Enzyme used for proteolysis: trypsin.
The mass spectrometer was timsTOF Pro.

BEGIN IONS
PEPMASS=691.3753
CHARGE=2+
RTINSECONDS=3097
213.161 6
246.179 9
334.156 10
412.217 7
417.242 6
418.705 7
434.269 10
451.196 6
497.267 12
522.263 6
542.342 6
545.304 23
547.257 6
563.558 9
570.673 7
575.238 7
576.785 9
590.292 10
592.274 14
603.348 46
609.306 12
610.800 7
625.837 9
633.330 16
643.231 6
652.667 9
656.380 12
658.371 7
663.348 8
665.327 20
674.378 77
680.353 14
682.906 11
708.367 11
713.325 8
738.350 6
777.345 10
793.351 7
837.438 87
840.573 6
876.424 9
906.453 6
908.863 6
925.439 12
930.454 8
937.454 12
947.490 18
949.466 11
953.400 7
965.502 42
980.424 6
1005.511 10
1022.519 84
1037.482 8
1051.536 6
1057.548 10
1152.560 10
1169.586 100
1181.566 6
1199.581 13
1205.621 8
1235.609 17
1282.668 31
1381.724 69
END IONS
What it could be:
#1 VLFGQYAGSNVVK	firm
Molecular formula: C64H100N16O18
Precursor mass error: -3.0 ppm
Bond coverage: 7 of 12
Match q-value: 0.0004
Ion assignments: 213.161 -> b2, 246.179 -> y2, 417.242 -> b4, 545.304 -> b5, 576.785 -> y11-NH3²⁺, 633.330 -> y12-NH3²⁺, 674.378 -> y7, 708.367 -> b6, 837.438 -> y8, 947.490 -> y9-H2O, 965.502 -> y9, 1022.519 -> y10, 1152.560 -> y11-NH3, 1169.586 -> y11, 1282.668 -> y12